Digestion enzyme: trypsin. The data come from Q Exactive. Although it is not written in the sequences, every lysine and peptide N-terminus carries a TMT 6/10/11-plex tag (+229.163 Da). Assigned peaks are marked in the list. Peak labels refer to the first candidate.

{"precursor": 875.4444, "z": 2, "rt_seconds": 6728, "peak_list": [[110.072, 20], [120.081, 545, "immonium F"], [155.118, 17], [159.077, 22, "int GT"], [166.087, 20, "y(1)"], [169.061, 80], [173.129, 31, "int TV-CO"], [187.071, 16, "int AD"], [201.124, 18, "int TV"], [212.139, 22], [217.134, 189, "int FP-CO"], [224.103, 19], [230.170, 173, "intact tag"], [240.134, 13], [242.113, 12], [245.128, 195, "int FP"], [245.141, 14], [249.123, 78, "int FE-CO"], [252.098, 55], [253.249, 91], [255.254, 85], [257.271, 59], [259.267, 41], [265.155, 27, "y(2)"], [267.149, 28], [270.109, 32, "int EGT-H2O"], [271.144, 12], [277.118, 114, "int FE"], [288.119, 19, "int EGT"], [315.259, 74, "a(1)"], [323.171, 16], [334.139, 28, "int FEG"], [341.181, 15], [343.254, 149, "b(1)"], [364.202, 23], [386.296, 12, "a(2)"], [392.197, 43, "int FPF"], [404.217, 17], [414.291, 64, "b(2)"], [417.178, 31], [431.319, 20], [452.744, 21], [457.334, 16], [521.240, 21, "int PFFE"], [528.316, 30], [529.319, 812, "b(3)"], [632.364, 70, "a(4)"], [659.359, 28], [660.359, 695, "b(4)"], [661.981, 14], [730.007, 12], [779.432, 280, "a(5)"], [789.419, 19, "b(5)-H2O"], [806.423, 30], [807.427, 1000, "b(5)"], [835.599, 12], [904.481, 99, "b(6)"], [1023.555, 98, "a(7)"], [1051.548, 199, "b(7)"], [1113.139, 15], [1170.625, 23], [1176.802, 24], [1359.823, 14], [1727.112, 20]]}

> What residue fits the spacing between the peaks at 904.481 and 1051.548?
Spacing 147.067 -> phenylalanine (F), residue mass 147.068.

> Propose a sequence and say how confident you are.
IADMFPFFEGTVF (near certain)

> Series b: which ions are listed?
b1, b2, b3, b4, b5, b6 and b7.

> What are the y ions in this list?
y1 and y2.

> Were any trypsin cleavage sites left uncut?
Missed sites: 0.